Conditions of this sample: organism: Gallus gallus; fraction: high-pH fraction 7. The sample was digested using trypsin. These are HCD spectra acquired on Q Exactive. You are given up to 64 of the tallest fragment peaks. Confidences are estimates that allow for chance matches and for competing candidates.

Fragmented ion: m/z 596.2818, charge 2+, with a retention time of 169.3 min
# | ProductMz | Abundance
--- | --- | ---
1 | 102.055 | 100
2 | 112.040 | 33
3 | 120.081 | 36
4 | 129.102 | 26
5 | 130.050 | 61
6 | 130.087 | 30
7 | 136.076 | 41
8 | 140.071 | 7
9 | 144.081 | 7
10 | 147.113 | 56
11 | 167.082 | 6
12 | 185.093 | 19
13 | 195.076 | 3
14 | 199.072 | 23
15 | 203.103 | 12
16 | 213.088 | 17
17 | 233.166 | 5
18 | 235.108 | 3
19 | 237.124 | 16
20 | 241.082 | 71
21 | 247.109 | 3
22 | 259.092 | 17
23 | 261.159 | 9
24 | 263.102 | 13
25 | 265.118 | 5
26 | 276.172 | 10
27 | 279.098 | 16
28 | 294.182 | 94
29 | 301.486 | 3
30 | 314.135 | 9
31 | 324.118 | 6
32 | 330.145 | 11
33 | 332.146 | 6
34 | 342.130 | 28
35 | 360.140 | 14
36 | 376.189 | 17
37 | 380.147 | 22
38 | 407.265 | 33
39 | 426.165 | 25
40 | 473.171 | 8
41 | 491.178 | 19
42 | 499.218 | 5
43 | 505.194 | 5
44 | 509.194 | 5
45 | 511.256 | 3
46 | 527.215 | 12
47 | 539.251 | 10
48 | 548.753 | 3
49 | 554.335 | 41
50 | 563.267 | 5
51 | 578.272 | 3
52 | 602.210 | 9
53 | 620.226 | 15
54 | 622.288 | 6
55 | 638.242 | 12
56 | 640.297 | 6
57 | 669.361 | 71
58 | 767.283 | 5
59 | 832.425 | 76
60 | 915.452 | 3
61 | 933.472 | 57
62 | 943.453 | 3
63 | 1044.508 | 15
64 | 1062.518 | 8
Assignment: [+42.0106]-SETYDFLFK, probability 99%
Elemental formula: C57H78N10O18
Calculated mass: 1190.5496 Da
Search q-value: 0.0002
Peak annotations:
- y1+, 147.11
- y2+, 294.18
- y3+, 407.27
- y4+, 554.34
- y5+, 669.36
- y6+, 832.43
- y7+, 933.47
- y8+, 1062.52
- b1+, 130.05
- b2+, 259.09
- b3+, 360.14
- y1-H2O+, 129.10
- y1-NH3+, 130.09
- y2-H2O+, 276.17
- y8-H2O+, 1044.51
- b2-H2O+, 241.08
- b3-H2O+, 342.13
- b4-H2O+, 505.19
- b5-H2O+, 620.23
- b6-H2O+, 767.28
- a1+, 102.06
- a3+, 332.15
- internal FL-CO, 233.17
- internal DF-CO, 235.11
- internal TY-CO, 237.12
- internal TY-H2O, 247.11
- internal FL, 261.16
- internal DF, 263.10
- internal TY, 265.12
- internal YD, 279.10
- internal DFL, 376.19
- internal TYD, 380.15
- internal YDF, 426.17
- internal TYDF, 527.22
- internal YDFL, 539.25
- imm. F, 120.08
- imm. Y, 136.08